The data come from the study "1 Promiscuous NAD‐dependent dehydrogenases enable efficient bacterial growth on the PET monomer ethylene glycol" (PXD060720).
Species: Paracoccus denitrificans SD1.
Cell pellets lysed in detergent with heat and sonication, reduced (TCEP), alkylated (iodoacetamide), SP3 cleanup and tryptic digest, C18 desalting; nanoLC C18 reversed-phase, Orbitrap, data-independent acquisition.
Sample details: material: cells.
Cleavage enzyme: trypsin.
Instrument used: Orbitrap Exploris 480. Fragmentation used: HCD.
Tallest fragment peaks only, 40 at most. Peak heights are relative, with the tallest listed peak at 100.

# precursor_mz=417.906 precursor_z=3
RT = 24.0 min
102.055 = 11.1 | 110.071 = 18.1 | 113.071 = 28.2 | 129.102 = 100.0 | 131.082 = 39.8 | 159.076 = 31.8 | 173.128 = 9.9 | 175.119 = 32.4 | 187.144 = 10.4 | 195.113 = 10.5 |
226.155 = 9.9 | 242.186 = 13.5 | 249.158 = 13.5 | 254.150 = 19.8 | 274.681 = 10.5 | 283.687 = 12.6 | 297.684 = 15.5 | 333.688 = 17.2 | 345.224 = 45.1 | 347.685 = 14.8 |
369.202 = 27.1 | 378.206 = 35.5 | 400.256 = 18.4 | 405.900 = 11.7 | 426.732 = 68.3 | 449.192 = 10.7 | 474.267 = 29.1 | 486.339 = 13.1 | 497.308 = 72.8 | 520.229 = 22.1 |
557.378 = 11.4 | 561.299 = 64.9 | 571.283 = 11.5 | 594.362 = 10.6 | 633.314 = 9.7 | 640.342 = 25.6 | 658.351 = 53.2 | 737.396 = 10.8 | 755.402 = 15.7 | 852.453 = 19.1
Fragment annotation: 175.12 [y(1)], 345.22 [y(3)], 474.27 [y(4)], 561.30 [y(5)], 658.35 [y(6)], 755.40 [y(7)], 378.21 [y(7)^2], 852.45 [y(8)], 426.73 [y(8)^2], 159.08 [b(2)], 400.26 [b(4)], 497.31 [b(5)], 249.16 [b(5)^2], 594.36 [b(6)], 297.68 [b(6)^2], 640.34 [y(6)-H2O], 737.40 [y(7)-H2O], 369.20 [y(7)-H2O^2], 254.15 [b(3)-H2O], 131.08 [a(2)], 195.11 [internal PP], 226.16 [internal KP], 242.19 [internal LK], 102.06 [imm E]
Sequence: GTLKPPPSEGLR
Probability correct: 0.99
Modified residues: none | Theoretical neutral mass: 1250.6983 Da | Intensity explained: 69% | Backbone bonds with an ion: 8 of 11 | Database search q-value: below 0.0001 | Organism: Paracoccus denitrificans | Observed mass: 1250.696 Da